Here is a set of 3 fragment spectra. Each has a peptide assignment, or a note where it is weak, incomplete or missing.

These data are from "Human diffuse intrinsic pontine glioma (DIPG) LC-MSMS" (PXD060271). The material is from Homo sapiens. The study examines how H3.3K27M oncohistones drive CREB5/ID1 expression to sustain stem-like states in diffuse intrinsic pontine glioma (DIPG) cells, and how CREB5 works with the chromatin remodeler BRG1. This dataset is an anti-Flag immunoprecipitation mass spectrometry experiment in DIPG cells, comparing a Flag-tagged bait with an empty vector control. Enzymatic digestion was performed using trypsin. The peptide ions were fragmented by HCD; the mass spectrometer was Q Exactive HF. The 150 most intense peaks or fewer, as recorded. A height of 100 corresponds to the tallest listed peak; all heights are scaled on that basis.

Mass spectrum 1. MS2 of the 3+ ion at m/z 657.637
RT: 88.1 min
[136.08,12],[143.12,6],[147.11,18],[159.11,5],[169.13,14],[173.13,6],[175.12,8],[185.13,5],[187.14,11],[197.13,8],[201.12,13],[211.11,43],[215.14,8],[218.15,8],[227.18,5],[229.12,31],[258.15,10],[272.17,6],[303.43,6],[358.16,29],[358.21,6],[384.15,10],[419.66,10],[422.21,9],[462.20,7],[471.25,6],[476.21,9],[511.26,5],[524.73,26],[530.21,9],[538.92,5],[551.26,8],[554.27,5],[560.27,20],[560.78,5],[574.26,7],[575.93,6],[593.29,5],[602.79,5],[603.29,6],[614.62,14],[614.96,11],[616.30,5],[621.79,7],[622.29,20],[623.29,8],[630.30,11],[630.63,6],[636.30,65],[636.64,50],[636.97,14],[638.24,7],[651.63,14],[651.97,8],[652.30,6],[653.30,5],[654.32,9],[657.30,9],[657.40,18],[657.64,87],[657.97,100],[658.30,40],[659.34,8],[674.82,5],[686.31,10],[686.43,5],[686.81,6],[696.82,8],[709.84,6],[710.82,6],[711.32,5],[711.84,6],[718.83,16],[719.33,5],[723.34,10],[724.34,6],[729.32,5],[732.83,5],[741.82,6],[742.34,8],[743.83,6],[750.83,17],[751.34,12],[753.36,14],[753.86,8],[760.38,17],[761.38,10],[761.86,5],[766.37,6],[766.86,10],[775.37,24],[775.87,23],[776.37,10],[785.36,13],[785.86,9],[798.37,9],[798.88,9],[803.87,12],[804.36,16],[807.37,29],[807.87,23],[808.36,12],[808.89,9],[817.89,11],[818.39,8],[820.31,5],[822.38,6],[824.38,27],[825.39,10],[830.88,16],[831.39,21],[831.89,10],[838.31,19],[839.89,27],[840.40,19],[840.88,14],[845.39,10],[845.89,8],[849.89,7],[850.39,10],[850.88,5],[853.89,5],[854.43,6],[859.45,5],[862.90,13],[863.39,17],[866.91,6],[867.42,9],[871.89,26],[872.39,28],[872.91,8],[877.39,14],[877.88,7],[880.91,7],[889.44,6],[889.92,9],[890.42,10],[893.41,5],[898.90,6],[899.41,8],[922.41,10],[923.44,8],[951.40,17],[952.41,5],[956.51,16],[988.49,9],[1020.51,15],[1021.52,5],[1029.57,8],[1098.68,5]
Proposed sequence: S[Phospho]VELEEALPVTTAEGM[Oxidation]AK
How sure: 95%
Intensity explained: 33% | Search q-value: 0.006 | Protein match: Histone H1.10 (H1-10, Q92522)
Peak identities: 147.11 y1 | 201.12 y2-NH3 | 218.15 y2 | 358.21 y4-CH4SO | 422.21 y4 | 551.26 y5 | 622.29 y6 | 623.29 y6 iso1 | 636.30 prec-CH4SO+++ | 636.64 prec-CH4SO+++ iso1 | 636.97 prec-CH4SO+++ iso2 | 638.24 b5 | 651.63 prec-H2O+++ | 651.97 prec-H2O+++ iso1 | 652.30 prec-H2O+++ iso2 | 657.64 prec+++ | 657.97 prec+++ iso1 | 659.34 y7-CH4SO | 723.34 y7 | 724.34 y7 iso1 | 760.38 y8-CH4SO | 761.38 y8-CH4SO iso1 | 807.37 y8-NH3 | 820.31 b7-H2O | 824.38 y8 | 825.39 y8 iso1 | 838.31 b7 | 859.45 y9-CH4SO | 923.44 y9 | 951.40 b8 | 952.41 b8 iso1 | 1020.51 y10

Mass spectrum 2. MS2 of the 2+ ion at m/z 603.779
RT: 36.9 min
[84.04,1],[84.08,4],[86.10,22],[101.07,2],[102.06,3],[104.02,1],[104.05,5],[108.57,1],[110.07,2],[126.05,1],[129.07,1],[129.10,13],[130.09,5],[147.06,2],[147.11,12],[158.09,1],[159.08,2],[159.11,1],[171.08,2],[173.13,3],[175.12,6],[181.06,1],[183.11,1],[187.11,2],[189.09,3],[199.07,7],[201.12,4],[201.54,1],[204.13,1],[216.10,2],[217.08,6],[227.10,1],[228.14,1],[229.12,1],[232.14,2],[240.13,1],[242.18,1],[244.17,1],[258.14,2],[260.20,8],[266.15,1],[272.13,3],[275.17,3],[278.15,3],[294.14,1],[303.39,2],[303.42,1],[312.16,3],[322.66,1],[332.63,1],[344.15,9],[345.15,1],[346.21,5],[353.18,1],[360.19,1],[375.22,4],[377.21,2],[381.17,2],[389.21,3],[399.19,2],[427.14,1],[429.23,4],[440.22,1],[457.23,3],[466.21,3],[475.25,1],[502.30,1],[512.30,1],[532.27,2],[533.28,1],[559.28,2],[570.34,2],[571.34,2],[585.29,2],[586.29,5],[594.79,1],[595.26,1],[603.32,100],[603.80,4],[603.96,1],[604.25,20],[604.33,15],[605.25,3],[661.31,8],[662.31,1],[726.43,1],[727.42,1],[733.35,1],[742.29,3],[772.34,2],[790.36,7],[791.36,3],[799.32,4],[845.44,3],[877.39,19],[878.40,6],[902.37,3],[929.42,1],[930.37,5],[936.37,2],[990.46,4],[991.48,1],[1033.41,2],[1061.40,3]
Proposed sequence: ESLSEE[Carbamidomethyl]EAQK
How sure: 35%
Lower-ranked matches: ESLSEEE[Carbamidomethyl]AQK (35%)
Localization is not certain.
Peak identities, assuming the first: 84.04 imm(E-H2O) | 84.08 imm(K-NH3) | 86.10 imm(L/I) | 101.07 imm(Q) | 102.06 a1 | 129.10 y1-H2O | 130.09 y1-NH3 | 147.11 y1 | 173.13 internal-SL-CO | 183.11 internal-SL-H2O | 189.09 a2 | 199.07 b2-H2O | 201.12 internal-SL | 217.08 b2 | 258.14 y2-NH3 | 275.17 y2 | 312.16 b3-H2O | 346.21 y3 | 399.19 b4-H2O | 457.23 y4-H2O | 475.25 y4 | 595.26 prec-NH3++ | 661.31 y5 | 662.31 y5 iso1 | 772.34 y6-H2O | 790.36 y6 | 877.39 y7 | 878.40 y7 iso1 | 990.46 y8

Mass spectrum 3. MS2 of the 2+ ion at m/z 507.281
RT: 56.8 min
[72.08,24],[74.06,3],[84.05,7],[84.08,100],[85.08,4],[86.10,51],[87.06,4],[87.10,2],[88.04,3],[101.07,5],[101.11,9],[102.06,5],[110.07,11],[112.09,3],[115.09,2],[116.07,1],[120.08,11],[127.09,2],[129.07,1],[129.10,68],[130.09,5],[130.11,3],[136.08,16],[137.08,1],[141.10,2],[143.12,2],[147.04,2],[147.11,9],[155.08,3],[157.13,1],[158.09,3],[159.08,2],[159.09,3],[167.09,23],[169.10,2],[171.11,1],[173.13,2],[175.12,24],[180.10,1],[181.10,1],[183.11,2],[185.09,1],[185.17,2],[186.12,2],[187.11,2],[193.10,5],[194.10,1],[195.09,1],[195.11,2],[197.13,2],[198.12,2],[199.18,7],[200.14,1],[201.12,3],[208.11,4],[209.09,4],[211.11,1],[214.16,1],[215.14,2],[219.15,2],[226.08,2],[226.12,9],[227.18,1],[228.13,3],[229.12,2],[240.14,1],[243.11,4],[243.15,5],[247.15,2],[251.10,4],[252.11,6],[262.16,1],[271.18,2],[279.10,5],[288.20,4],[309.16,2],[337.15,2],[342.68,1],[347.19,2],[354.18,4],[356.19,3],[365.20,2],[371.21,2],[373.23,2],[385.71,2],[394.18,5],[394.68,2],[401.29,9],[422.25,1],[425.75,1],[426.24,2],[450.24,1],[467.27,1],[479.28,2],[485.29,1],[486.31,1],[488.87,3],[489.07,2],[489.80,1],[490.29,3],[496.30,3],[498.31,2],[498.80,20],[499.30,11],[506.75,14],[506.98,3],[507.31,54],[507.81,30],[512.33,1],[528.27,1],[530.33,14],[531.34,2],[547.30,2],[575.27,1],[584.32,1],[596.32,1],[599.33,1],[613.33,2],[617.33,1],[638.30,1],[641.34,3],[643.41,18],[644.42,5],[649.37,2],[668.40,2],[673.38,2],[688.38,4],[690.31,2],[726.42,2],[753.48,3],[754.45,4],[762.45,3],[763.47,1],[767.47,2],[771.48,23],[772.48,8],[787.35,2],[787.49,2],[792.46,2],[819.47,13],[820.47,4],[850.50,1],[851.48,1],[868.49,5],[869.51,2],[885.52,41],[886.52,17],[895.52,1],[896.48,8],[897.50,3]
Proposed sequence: H[Carbamidomethyl]GLYLPTR
How sure: 30%
Lower-ranked matches: [Carbamidomethyl]-HGLYLPTR (10%)
Localization is not certain.
Peak identities, assuming the first: 74.06 imm(T) | 86.10 imm(L/I) | 87.10 imm(L/I) iso1 | 110.07 imm(H) | 112.09 imm(R-NH3) | 136.08 imm(Y) | 137.08 imm(Y) iso1 | 158.09 y1-NH3 | 167.09 a1 | 175.12 y1 | 252.11 b2 | 347.19 b3-H2O | 356.19 y3-NH3 | 365.20 b3 | 373.23 y3 | 486.31 y4 | 641.34 b5 | 649.37 y5 | 762.45 y6 | 819.47 y7 | 820.47 y7 iso1